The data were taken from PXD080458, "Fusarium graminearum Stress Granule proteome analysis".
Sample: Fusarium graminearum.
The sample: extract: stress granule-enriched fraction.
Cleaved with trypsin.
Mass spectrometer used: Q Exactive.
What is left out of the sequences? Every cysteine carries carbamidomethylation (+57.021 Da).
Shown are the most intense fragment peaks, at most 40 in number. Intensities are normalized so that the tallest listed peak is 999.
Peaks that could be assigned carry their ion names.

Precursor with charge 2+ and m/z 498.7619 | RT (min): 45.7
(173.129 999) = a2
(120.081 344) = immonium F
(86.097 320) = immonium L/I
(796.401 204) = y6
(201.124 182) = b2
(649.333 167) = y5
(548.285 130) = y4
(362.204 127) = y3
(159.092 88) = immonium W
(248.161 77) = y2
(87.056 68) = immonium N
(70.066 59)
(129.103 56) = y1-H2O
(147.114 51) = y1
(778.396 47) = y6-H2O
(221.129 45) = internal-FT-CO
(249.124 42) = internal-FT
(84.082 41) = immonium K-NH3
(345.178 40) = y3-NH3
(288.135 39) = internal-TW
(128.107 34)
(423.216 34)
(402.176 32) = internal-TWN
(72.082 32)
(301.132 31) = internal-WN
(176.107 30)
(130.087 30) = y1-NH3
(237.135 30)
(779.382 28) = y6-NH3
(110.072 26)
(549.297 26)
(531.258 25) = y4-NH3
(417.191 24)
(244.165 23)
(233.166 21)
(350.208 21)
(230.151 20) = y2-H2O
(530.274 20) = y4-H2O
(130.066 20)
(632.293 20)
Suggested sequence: SLFTWNTK [99%]
Elemental formula: C47H69N11O13; Monoisotopic mass: 995.5076 Da; Precursor error: +1.6 ppm; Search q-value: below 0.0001; Observed mass: 995.509 Da; Order not fixed by the main ion series: S1-L2